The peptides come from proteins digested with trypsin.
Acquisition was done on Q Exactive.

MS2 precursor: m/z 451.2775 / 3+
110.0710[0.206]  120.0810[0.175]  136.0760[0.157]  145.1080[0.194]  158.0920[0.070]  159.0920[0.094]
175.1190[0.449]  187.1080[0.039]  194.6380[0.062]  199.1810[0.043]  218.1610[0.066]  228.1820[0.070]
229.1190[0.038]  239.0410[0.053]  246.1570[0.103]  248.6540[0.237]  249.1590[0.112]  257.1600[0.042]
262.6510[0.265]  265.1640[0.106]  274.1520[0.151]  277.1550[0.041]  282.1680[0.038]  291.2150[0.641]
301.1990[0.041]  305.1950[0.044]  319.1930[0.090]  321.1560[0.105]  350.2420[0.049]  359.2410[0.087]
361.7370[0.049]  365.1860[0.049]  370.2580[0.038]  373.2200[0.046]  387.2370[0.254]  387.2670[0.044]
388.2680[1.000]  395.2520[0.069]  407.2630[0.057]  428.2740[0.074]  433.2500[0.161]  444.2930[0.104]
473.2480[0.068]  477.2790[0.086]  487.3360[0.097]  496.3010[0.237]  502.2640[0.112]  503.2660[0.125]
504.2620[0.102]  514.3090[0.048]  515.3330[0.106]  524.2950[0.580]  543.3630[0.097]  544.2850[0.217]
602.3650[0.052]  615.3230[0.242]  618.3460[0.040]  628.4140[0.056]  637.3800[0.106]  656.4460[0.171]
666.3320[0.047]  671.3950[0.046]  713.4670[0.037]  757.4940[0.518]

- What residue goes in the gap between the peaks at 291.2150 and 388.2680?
  The spacing of 97.0530 matches proline (P), whose residue mass is 97.0528.

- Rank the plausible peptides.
  * (itraq4)-EIHLIDVPK(itraq4): 99%

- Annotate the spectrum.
  110.0710 (H immonium) | 145.1080 (intact tag) | 194.6380 (y2++) | 229.1190 (internal ID) | 246.1570 (a1) | 262.6510 (b3++) | 274.1520 (b1) | 291.2150 (y1) | 319.1930 (b4++) | 359.2410 (a2) | 370.2580 (y2-H2O) | 387.2370 (b2) | 388.2680 (y2) | 433.2500 (b6++) | 487.3360 (y3) | 496.3010 (a3) | 524.2950 (b3) | 602.3650 (y4) | 637.3800 (b4)

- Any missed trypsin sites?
  None present.

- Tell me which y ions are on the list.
  y1, y2, y3 and y4.

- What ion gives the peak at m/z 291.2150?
  The signal at m/z 291.2150 is annotated y1: the last residue (K), charge 1+.